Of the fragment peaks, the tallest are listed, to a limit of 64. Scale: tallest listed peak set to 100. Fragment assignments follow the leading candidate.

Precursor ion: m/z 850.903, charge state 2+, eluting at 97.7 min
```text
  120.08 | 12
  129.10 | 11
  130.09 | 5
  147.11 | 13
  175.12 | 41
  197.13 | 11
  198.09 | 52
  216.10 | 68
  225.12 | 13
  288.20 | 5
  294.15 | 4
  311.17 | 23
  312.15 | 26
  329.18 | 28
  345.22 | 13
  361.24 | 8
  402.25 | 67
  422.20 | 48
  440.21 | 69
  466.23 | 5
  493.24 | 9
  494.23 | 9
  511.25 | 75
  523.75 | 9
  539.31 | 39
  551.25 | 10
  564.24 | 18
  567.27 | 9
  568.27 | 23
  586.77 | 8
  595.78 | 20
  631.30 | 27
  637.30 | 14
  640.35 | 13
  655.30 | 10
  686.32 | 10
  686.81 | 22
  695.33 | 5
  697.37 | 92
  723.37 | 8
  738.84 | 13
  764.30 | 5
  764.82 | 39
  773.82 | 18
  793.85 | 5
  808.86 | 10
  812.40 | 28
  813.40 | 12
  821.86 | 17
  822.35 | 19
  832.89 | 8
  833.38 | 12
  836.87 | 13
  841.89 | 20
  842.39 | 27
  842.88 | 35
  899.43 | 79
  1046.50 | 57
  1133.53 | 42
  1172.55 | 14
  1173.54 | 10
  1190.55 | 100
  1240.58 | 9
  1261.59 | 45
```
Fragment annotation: 120.08 is immonium F; 175.12 is y1; 197.13 is a2; 198.09 is internal SQ-H2O; 216.10 is internal SQ; 225.12 is b2; 288.20 is y2; 294.15 is b3-H2O; 311.17 is internal LSQ-H2O; 312.15 is b3; 329.18 is internal LSQ; 345.22 is y3; 402.25 is y4; 422.20 is b4-H2O; 440.21 is b4; 493.24 is b5-H2O; 494.23 is b5-NH3; 511.25 is b5; 523.75 is y10²⁺; 539.31 is y5; 567.27 is y11²⁺; 568.27 is b6; 586.77 is y12-H2O²⁺; 595.78 is y12²⁺; 631.30 is y13²⁺; 637.30 is b7-H2O; 640.35 is y6; 655.30 is b7; 686.81 is y14-NH3²⁺; 695.33 is y14²⁺; 697.37 is y7; 738.84 is y15²⁺; 812.40 is y8; 842.39 is p-NH3²⁺; 899.43 is y9; 1046.50 is y10; 1133.53 is y11; 1172.55 is y12-H2O; 1190.55 is y12; 1261.59 is y13
Plausible peptides:
1) [Gln->pyro-Glu]-QLSQAGSFSDGTHGGLR (almost certain)
PTMs: cyclisation to pyroglutamate on the N-terminus
Intensity explained: 80%
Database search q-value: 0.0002
Neutral mass: 1699.791 Da
Stretches of unproven order: Q1-L2

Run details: Protease used: trypsin. Tandem mass spectra were obtained on Q Exactive by means of HCD fragmentation.